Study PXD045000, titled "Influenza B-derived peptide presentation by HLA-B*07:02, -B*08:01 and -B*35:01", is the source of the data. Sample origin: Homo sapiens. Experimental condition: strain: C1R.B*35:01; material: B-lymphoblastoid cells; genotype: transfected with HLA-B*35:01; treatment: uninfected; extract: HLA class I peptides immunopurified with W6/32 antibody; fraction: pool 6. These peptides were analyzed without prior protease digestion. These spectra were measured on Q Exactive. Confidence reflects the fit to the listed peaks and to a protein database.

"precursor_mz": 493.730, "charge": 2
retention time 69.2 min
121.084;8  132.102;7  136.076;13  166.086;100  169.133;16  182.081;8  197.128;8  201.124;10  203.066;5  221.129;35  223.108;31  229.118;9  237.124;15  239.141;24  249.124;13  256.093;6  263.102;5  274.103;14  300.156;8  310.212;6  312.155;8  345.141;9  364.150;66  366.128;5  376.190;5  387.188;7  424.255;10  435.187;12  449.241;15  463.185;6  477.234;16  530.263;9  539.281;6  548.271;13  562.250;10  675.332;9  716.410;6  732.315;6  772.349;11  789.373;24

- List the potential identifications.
  TFDIASDAF
P(correct): 0.99

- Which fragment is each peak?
  166.086 y1, 201.124 internal DI-CO, 203.066 internal SD, 221.129 a2, 229.118 internal DI, 237.124 y2, 249.124 b2, 256.093 internal ASD-H2O, 263.102 internal FD, 274.103 internal ASD, 300.156 internal DIA, 345.141 internal ASDA, 364.150 b3, 376.190 internal FDI, 387.188 internal DIAS, 449.241 a4, 477.234 b4, 530.263 b5-H2O, 548.271 b5, 732.315 b7-H2O